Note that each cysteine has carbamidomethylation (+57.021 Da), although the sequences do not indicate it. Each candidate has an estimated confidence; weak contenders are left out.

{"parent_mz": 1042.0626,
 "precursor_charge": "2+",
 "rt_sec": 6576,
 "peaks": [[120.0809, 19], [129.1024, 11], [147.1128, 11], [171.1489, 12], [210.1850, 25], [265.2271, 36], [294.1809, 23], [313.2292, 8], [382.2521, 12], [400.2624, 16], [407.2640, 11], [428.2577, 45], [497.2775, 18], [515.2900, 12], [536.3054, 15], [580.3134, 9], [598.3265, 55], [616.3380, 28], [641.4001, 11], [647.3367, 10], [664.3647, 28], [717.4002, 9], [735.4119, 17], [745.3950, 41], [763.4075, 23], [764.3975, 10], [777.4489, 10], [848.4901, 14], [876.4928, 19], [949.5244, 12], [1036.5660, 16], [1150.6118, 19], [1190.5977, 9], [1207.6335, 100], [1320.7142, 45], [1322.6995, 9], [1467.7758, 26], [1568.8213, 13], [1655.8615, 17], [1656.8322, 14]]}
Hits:
#1 LKMAATFIGNSTAIQELFK: 99%
Modified residues: none
Mass error: -3.7 ppm
Intensity explained: 68%
Bond coverage: 14 of 18
Precursor neutral mass: 2082.111 Da
Ion assignments:
  120.08 immonium F
  129.10 y1-H2O
  147.11 y1
  294.18 y2
  407.26 y3
  515.29 b10-H2O^2+
  536.31 y4
  598.33 b6-H2O
  616.34 b6
  647.34 y5-NH3
  664.36 y5
  745.40 b7-H2O
  763.41 b7
  777.45 y6
  848.49 y7
  876.49 b8
  949.52 y8
  1036.57 y9
  1150.61 y10
  1190.60 y11-NH3
  1207.63 y11
  1320.71 y12
  1467.78 y13
  1568.82 y14

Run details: Taxonomy: Homo sapiens. Conditions of this sample: material: cultured cells; method: SILAC triplex (light, medium, heavy), Q Exactive HCD DDA; mixed cell types: embryonic stem cells, embryonic stem cell-derived MSC, bone marrow-derived MSC; extract: cytosolic protein fraction; fraction: 5. The method of fragmentation was HCD.